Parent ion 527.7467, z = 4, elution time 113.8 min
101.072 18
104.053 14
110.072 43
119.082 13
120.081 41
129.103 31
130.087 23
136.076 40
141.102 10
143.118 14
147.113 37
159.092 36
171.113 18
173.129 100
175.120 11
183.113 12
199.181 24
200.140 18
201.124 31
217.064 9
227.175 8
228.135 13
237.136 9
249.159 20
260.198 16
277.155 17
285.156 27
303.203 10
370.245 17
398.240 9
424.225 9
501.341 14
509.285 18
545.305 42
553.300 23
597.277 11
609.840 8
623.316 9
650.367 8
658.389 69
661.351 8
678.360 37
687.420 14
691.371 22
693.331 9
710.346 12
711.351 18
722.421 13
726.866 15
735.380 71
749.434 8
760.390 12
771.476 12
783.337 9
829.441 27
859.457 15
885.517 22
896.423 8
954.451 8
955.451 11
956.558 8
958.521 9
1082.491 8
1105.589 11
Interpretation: unknown

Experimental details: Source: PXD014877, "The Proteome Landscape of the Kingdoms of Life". Sample conditions: organism: Gallus gallus; fraction: high-pH fraction 7. Enzyme used for proteolysis: trypsin. The instrument was Q Exactive, and the fragmentation method was HCD.